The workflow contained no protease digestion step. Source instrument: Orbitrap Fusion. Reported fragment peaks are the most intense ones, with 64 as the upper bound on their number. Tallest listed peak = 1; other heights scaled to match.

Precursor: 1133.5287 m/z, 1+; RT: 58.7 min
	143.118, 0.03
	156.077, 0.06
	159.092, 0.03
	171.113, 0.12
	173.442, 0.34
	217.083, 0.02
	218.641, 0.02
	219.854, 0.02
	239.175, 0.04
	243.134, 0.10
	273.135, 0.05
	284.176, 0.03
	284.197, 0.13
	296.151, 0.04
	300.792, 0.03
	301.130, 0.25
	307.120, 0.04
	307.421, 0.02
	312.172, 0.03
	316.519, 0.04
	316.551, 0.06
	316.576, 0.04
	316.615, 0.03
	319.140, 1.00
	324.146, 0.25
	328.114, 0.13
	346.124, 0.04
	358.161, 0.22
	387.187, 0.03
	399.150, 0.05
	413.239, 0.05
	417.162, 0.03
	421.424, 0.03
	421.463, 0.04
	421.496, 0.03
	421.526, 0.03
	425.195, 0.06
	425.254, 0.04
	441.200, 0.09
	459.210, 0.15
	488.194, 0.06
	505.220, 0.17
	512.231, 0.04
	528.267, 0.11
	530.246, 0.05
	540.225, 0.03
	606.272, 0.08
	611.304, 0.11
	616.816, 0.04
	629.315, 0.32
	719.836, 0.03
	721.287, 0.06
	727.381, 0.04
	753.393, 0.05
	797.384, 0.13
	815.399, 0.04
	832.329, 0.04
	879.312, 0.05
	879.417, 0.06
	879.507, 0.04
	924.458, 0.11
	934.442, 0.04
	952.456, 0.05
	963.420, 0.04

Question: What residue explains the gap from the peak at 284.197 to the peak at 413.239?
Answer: Gap 129.042: glutamate (E), residue mass 129.043.

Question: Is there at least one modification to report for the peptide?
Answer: No, none.

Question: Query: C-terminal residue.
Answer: Tyrosine, symbol Y.

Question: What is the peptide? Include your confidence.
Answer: AVIEDTWHY
Estimated confidence: confident, 99%

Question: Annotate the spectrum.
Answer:
- 143.118: a2
- 159.092: imm(W)
- 171.113: b2
- 217.083: DT internal
- 243.134: IE internal
- 284.197: b3
- 296.151: WH-CO internal
- 301.130: y2-H2O
- 319.140: y2
- 324.146: WH internal
- 328.114: EDT-H2O internal
- 346.124: EDT internal
- 358.161: IED internal
- 413.239: b4
- 425.195: TWH internal
- 459.210: IEDT internal
- 505.220: y3
- 528.267: b5
- 540.225: DTWH internal
- 606.272: y4
- 611.304: b6-H2O
- 629.315: b6
- 797.384: b7-H2O
- 815.399: b7
- 832.329: y6-H2O
- 924.458: a8
- 934.442: b8-H2O
- 952.456: b8
- 963.420: y7

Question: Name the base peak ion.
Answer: Assignment for m/z 319.140: y2, i.e. the last 2 residues (HY), charge 1+.

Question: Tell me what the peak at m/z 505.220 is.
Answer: The peak at m/z 505.220 is assigned to y3, which represents the last 3 residues (WHY), charge 1+.

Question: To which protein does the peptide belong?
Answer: Methylsterol monooxygenase 1 (MSMO1, Q15800), residues 146 to 154.

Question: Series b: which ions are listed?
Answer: b2, b3, b4, b5, b6, b7 and b8.